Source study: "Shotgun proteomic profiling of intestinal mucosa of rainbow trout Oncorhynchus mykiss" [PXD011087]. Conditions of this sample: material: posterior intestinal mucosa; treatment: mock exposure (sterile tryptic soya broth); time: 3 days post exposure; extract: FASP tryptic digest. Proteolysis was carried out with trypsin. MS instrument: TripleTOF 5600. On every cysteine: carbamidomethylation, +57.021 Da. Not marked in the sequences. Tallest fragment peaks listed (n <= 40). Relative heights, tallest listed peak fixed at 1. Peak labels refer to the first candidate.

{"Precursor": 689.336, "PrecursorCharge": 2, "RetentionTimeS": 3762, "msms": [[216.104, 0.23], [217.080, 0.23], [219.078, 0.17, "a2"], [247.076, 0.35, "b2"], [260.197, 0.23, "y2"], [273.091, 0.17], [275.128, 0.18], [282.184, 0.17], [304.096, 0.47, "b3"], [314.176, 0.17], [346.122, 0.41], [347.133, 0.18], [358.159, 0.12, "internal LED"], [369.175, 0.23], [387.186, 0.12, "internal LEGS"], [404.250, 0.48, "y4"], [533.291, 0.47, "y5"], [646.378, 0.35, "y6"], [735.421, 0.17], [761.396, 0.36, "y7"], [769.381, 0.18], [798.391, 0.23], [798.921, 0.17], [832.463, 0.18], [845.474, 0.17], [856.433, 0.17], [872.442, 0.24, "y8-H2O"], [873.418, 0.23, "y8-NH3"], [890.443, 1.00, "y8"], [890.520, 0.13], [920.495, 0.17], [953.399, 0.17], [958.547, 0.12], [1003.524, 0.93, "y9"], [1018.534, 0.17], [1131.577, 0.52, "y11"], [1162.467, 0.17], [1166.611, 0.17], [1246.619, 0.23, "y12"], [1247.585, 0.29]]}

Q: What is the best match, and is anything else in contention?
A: MDGALEDLEGSLK, secure, 99%

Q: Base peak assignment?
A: You are looking at y8 at m/z 890.443, which corresponds to the last 8 residues (EDLEGSLK), charge 1+.

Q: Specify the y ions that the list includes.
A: y2, y4, y5, y6, y7, y8, y9, y11 and y12.